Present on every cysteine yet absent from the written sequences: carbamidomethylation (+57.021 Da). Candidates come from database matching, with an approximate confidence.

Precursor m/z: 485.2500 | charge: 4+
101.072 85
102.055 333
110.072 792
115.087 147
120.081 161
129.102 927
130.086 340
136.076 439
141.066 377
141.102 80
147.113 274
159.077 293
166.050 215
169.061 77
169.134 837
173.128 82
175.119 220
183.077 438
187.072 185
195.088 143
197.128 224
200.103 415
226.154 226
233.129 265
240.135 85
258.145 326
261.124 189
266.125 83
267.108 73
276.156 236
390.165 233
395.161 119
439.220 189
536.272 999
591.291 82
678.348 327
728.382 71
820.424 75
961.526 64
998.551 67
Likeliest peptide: AQGEPVAGHESPKIPYEK with an M+1 precursor
Posterior probability: 0.90
Competing matches: none found
Intensity explained: 84%
From protein: Protein transport protein Sec31A (SEC31A, O94979)
Protein positions: 789-806
Stretches of unproven order: A1-Q2, G3-V6, A7-E10, S11-I14
Ions assigned: y4 536.272, y1-H2O 129.102, internal-PV-CO 169.134, imm(H) 110.072, imm(Y) 136.076, b2-NH3 183.077, b2 200.103, y1-NH3 130.086, imm(E) 102.055, y12++ 678.348, y2-H2O 258.145, internal-GE-CO 159.077, y1 147.113, internal-PY-CO 233.129, y2 276.156, internal-PYE 390.165, internal-PK 226.154, internal-PV 197.128, internal-PY 261.124, y3 439.220, internal-GE 187.072, internal-GH 195.088, imm(Q) 101.072, internal-AGH 266.125, internal-PVAGHE 591.291, internal-GE-H2O 169.061, internal-HE 267.108, y8 961.526

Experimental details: The sample comes from Homo sapiens. Conditions of this sample: material: tumor-near breast tissue section; clinical group: breast adenocarcinoma; method: label-free LC-MS/MS, Q Exactive. Proteins were digested with trypsin. Ions fragmented via HCD.